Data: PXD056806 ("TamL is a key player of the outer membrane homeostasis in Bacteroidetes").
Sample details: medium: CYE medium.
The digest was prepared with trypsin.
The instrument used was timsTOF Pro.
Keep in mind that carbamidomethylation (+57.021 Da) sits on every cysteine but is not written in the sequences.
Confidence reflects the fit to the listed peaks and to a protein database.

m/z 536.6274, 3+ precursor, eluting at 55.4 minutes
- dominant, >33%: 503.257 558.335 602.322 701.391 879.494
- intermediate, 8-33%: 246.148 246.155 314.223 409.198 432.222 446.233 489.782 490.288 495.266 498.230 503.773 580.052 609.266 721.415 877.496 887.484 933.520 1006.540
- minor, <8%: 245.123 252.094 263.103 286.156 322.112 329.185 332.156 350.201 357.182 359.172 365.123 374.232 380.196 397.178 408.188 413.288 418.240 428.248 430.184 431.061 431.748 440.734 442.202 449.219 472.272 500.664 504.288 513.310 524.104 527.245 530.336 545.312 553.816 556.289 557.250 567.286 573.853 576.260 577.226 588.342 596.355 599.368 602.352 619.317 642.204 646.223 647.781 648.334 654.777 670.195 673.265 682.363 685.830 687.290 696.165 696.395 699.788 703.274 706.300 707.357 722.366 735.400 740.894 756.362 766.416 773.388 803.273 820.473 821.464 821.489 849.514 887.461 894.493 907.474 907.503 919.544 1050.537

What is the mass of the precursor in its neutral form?
The m/z less the proton mass (1.00728), all multiplied by 3, is 1606.860 Da.

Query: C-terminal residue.
It is arginine (R).

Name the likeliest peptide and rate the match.
KGKPFYWVVAADAR
Reliability: confident

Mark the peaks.
- 246.155: y2
- 286.156: int WV
- 314.223: b3
- 408.188: int PFY
- 432.222: y4
- 449.219: int YWV
- 495.266: b8-17^2
- 503.257: y5
- 503.773: b8^2
- 558.335: b5
- 602.322: y6
- 701.391: y7
- 721.415: b6
- 887.484: y8
- 907.474: b7
- 1006.540: b8
- 1050.537: y9

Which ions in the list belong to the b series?
b3, b5, b6, b7 and b8.